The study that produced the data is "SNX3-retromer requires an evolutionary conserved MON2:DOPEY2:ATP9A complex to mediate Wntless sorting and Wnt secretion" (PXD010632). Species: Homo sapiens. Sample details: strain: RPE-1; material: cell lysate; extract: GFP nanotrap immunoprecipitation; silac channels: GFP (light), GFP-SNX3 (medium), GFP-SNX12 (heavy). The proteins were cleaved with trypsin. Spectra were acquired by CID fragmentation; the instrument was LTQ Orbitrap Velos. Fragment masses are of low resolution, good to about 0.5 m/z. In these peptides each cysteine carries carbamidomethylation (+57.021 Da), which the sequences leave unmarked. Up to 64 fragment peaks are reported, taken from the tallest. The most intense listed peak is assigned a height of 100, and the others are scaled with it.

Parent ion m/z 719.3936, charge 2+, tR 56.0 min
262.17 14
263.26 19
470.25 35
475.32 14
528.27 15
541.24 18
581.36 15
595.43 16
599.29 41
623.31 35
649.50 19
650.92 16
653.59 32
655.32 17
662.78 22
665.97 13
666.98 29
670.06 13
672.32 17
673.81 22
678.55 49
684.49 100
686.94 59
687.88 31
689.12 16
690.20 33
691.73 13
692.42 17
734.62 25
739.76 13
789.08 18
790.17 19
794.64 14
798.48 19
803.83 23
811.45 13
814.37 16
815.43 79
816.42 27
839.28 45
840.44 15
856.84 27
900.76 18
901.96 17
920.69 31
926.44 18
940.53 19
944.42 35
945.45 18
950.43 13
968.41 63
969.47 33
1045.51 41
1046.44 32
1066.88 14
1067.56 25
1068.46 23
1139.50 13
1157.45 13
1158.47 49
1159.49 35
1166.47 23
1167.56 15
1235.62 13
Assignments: [(470.25, "y4"), (599.29, "y5 +E"), (815.43, "y7 +SE"), (944.42, "y8 +E"), (1045.51, "y9 +T"), (1158.47, "y10 +I"), (662.78, "y11(2+) +R(+10)"), (623.31, "b5"), (839.28, "b7 +SE"), (968.41, "b8 +E"), (1067.56, "b9 +V"), (1166.47, "b10 +V"), (926.44, "y8-H2O"), (262.17, "b2-H2O"), (692.42, "b6-H2O"), (950.43, "b8-H2O"), (1235.62, "b11-H2O"), (595.43, "a5"), (811.45, "a7"), (816.42, "y7 isotope"), (840.44, "b7 isotope"), (945.45, "y8 isotope"), (969.47, "b8 isotope"), (1046.44, "y9 isotope"), (1159.49, "y10 isotope"), (1167.56, "b10 isotope")]
Candidate: LR(+10)ITESEEVVSR(+10)
Confidence: 0.99
Other candidates: n/a
Modifications: a heavy SILAC label on R2 and a heavy SILAC label on R12 | Calculated monoisotopic mass: 1436.7738 Da | Bonds covered: 9 of 11 | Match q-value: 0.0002 | Protein: Prelamin-A/C (LMNA, P02545) | Position in protein: 61-72 | Precursor neutral mass: 1436.773 Da | Order not fixed by the main ion series: S6-E7, S11-R12